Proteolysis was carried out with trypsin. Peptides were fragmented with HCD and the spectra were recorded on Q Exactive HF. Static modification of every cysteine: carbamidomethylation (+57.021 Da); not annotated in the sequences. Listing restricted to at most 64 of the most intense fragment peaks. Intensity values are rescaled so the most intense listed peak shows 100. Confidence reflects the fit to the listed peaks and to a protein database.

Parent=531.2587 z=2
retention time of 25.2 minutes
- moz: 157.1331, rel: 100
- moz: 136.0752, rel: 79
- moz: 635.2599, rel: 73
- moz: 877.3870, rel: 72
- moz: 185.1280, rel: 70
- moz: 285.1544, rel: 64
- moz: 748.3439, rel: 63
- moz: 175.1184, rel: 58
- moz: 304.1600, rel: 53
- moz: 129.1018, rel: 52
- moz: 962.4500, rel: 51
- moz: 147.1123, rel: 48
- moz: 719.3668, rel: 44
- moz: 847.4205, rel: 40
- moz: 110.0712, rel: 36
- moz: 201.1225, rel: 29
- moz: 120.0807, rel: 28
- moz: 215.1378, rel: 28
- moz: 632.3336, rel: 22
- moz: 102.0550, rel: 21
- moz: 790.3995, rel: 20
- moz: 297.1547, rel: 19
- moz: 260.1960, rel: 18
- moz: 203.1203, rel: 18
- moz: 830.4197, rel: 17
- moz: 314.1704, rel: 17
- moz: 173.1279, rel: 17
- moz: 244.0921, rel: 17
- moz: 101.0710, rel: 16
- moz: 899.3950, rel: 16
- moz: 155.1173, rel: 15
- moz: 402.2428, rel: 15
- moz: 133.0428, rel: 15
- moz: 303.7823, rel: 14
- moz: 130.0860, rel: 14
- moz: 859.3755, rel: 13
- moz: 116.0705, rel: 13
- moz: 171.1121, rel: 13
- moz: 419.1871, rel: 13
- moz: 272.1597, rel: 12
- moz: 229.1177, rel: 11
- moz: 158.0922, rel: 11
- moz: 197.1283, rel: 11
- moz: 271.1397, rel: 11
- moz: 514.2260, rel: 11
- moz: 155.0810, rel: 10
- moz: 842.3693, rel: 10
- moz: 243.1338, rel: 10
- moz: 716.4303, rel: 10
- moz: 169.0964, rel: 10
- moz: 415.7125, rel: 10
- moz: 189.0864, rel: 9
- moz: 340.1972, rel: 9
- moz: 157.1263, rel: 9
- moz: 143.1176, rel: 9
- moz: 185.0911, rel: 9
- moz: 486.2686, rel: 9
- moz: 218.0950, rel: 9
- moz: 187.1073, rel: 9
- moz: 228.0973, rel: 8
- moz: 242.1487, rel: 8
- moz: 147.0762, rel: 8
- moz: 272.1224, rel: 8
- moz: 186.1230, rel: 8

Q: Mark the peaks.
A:
Imm-E 102.0550
a2 157.1331
y1-17 158.0922
y1 175.1184
b2 185.1280
y2 304.1600
b3 314.1704
y3 419.1871
y5 635.2599
y6 748.3439
y7-18 859.3755
y7 877.3870

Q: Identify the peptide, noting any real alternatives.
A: ALELSEDER
How sure: 99%
Also possible: none close

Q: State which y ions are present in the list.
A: y1, y2, y3, y5, y6 and y7.

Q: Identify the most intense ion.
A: That peak, m/z 157.1331, is a2: the first 2 residues (AL), charge 1+, minus CO.